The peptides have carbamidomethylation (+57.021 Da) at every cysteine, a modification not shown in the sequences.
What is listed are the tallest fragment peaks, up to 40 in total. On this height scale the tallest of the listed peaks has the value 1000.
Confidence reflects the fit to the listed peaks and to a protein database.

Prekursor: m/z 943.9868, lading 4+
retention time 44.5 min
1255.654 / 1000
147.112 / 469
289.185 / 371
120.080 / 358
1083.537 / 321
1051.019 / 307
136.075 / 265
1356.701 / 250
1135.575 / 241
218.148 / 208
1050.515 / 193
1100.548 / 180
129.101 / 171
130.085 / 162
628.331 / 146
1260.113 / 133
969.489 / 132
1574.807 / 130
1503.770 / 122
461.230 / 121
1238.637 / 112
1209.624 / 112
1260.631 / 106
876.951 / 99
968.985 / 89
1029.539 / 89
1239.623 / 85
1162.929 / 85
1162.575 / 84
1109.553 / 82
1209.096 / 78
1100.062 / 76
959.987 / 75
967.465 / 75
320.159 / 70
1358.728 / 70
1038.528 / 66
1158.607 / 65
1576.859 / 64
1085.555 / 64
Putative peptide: N(deam)GRVEIIANDQGNRITPSYVAFTPEGERLIGDAAK [more likely than not, 70%]; NGRVEIIAN(deam)DQGNRITPSYVAFTPEGERLIGDAAK [less likely, 20%]
Localization is not certain.
Protein: Endoplasmic reticulum chaperone BiP (HSPA5, P11021); Measured neutral mass: 3771.918 Da
Peak annotations (best match):
  1255.65 y12+
  147.11 y1+
  289.19 y3+
  120.08 immonium F
  1083.54 b10+
  1051.02 b19++ iso1
  136.08 immonium Y
  1356.70 y13+
  1135.58 b21++
  218.15 y2+
  1050.52 b19++
  129.10 y1-H2O+
  130.09 y1-NH3+
  628.33 y12++
  969.49 b18++ iso1
  1574.81 y15+
  1503.77 y14+
  461.23 y5+
  1238.64 y12-NH3+
  876.95 b16++
  968.99 b18++
  1109.55 y21-NH3++
  1209.10 b22++
  1100.06 b20++
  959.99 b18-H2O++
  320.16 internal-AFT
  1158.61 y11+

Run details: The biological material was derived from Homo sapiens. Proteins were subjected to digestion with trypsin. For these spectra the fragmentation method was HCD.